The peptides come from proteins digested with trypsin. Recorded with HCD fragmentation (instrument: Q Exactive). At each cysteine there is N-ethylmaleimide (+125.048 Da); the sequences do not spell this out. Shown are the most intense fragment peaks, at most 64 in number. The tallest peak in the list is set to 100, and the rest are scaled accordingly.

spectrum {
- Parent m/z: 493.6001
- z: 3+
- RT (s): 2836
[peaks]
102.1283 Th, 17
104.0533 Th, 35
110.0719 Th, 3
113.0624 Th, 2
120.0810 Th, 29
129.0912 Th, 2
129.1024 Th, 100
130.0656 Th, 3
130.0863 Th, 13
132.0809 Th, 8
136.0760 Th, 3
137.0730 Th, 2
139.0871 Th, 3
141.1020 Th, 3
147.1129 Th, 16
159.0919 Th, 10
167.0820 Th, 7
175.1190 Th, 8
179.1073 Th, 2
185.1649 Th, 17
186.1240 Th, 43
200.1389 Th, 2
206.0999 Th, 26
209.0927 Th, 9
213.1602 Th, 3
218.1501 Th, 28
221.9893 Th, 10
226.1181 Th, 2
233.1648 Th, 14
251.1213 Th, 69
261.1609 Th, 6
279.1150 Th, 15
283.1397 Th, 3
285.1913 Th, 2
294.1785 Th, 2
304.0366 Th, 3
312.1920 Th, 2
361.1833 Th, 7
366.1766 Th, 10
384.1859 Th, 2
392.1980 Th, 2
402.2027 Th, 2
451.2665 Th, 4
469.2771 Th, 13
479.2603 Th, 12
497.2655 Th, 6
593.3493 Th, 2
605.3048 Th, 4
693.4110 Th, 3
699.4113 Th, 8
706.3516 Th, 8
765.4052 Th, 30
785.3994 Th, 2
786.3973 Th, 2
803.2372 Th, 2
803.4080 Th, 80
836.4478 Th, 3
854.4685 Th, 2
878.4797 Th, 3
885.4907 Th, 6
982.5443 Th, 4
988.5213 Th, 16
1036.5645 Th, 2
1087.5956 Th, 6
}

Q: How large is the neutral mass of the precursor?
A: A neutral mass of 1477.778 Da follows from (m/z − 1.00728) × 3.

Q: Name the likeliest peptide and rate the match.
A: MFIVGKPTIMGER [99%]

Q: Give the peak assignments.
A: 104.05 (immonium M), 120.08 (immonium F), 175.12 (y1), 251.12 (a2), 279.12 (b2), 285.19 (internal VGK), 294.18 (internal PTI-H2O), 312.19 (internal PTI), 361.18 (y3), 392.20 (b3), 402.20 (y7^2), 605.30 (y5), 706.35 (y6), 785.40 (y7-H2O), 803.41 (y7), 988.52 (y9), 1087.60 (y10)